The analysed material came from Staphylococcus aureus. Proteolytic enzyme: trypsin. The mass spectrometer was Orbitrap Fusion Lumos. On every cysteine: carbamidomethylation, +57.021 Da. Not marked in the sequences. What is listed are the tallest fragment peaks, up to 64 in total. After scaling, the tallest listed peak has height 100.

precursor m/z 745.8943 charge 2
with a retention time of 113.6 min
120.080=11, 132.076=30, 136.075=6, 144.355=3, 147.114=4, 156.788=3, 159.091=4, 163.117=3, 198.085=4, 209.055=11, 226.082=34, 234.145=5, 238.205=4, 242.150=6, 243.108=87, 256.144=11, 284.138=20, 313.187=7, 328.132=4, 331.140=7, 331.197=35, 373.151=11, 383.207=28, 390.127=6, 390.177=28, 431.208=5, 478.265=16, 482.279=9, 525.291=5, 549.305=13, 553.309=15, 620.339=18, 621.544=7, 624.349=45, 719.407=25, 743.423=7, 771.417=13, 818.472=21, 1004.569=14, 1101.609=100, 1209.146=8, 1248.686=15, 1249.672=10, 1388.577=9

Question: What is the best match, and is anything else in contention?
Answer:
#1 NQFPWVVAAFPSK (99%)

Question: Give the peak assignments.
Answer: 1101.609: y10, 243.108: b2, 624.349: internal PWVVAA, 331.197: y3, 226.082: b2-NH3, 390.177: b3, 383.207: internal PWV, 719.407: y7, 818.472: y8, 284.138: internal PW, 620.339: y6, 478.265: y4, 553.309: internal PWVVA, 1248.686: y11, 549.305: y5, 373.151: b3-NH3, 256.144: internal PW-CO, 120.080: immonium F, 482.279: internal PWVV, 313.187: y3-H2O, 242.150: internal VAA, 431.208: internal FPW, 234.145: y2, 159.091: immonium W, 147.114: y1

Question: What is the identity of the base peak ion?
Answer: You are looking at y10 at m/z 1101.609, which corresponds to the last 10 residues (PWVVAAFPSK), charge 1+.

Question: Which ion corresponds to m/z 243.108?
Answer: That peak, m/z 243.108, is b2: the first 2 residues (NQ), charge 1+.

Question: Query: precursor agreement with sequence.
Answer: The calculated m/z is 745.8932, so the error is +1.5 ppm.

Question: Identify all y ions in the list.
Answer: y1, y2, y3, y4, y5, y6, y7, y8, y10 and y11.